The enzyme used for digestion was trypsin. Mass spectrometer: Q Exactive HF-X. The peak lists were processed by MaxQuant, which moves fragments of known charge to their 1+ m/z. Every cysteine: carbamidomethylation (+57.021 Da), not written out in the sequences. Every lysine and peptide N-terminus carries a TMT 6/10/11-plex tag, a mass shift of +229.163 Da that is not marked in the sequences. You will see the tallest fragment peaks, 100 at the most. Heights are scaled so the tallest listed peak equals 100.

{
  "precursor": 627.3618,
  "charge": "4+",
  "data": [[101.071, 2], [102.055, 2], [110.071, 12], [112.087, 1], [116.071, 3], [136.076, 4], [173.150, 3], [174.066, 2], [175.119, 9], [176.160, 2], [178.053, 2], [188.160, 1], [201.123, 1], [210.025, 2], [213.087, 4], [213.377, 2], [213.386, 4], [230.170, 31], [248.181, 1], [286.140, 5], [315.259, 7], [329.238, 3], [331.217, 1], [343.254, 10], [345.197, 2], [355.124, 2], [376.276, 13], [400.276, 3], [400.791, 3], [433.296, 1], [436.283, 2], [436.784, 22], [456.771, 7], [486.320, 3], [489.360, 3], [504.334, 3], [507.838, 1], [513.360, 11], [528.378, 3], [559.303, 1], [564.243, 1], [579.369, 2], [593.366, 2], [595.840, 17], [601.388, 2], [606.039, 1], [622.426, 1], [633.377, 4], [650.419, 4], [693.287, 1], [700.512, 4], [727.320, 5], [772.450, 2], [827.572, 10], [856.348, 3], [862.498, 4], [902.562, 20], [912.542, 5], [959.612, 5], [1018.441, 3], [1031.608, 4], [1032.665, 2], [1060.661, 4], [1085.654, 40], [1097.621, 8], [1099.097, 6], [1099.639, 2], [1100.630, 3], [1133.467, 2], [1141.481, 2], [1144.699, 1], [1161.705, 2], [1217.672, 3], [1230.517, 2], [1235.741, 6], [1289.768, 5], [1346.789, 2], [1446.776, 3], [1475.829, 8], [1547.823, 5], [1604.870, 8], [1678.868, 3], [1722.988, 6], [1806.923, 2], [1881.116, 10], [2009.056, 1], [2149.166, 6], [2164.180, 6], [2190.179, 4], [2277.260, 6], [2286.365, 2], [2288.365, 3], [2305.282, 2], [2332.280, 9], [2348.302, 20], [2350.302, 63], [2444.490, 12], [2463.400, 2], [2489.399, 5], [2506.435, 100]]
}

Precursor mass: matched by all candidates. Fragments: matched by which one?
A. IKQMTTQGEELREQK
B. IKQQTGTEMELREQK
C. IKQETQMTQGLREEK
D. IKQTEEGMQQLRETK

(A)
Matching the b and y ions to the spectrum gives 20 for A, 12 for B, 6 for C and 6 for D.

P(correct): 99%
Identified fragments: 376.276 -> y1, 504.334 -> y2, 633.377 -> y3, 902.562 -> y5, 1031.608 -> y6, 1217.672 -> y8, 1446.776 -> y10, 1547.823 -> y11, 1678.868 -> y12, 1806.923 -> y13, 2164.180 -> y14, 343.254 -> b1, 700.512 -> b2, 959.612 -> b4, 1060.661 -> b5, 1161.705 -> b6, 1289.768 -> b7, 1346.789 -> b8, 1475.829 -> b9, 1604.870 -> b10, 772.450 -> y4-NH3, 315.259 -> a1, 1032.665 -> a5, 2506.435 -> prec, 101.071 -> imm Q, 102.055 -> imm E, 112.087 -> imm R-NH3, 230.170 -> intact tag